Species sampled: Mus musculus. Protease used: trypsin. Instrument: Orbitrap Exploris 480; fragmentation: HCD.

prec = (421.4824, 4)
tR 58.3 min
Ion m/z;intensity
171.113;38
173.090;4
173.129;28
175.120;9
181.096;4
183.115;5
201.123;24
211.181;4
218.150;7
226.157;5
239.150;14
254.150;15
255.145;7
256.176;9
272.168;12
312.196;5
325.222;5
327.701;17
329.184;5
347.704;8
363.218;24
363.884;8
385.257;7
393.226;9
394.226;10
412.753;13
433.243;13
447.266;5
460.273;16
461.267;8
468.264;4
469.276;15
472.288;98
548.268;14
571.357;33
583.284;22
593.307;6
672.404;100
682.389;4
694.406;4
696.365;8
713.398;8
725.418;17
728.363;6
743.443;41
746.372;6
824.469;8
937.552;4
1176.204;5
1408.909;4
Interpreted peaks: 218.150 (y2 +AK); 433.243 (y4 +SQ); 548.268 (y5 +D); 746.372 (y7 +PT); 256.176 (b2 +VR); 468.264 (b4 +PD); 583.284 (b5 +D); 696.365 (b6 +L); 824.469 (b7 +K); 937.552 (b8 +L); 469.276 (b8 2+); 201.123 (y2-NH3); 329.184 (y3-NH3); 728.363 (y7-H2O); 239.150 (b2-NH3); 460.273 (b8-H2O 2+)
Call: VRPDDLKLPTDSQAK (99%)
PTMs: none; Mass error: +0.4 ppm; Explained intensity: 24%; Cleavages seen: 9 of 14; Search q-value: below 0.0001; Organism: Mus musculus; Neutral mass: 1681.900 Da
Further peaks fit a co-eluting peptide: VATVSLPR, 2+, precursor 421.76. Ions: 171.113 (b2); 175.120 (y1); 385.257 (y3); 472.288 (y4); 571.357 (y5); 672.404 (y6); 743.443 (y7)